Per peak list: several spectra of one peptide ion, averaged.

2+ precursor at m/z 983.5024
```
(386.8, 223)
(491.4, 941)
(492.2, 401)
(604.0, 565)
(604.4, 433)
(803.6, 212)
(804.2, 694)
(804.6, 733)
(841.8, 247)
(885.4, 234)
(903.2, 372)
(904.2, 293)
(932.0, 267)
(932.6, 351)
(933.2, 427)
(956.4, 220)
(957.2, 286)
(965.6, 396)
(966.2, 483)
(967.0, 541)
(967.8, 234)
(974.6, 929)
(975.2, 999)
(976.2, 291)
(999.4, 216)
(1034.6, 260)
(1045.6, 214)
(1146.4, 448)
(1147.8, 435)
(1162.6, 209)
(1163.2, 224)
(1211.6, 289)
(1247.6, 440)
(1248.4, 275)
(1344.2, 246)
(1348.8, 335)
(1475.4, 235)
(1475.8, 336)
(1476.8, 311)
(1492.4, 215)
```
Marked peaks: y4+ (491.4), y5+ (604.4), y7+ (804.6), y8+ (932.6), y9+ (1045.6), y10+ (1146.4), y11+ (1247.6), y12+ (1348.8), b11+ (1034.6), b12+ (1162.6), b15+ (1475.8), p-H2O++ (974.6), y4+ iso1 (492.2), y11+ iso1 (1248.4), b15+ iso1 (1476.8)
Top hit: DGLTSSGTTTLQSILSQEK (0.99)
Mods: none
Chemical formula: C81H140N22O34
Share of listed intensity explained: 43%
Bonds covered: 8 of 18

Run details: The sample is from Danio rerio. The method of fragmentation was CID. MS2 resolution: low (0.5 m/z tolerance).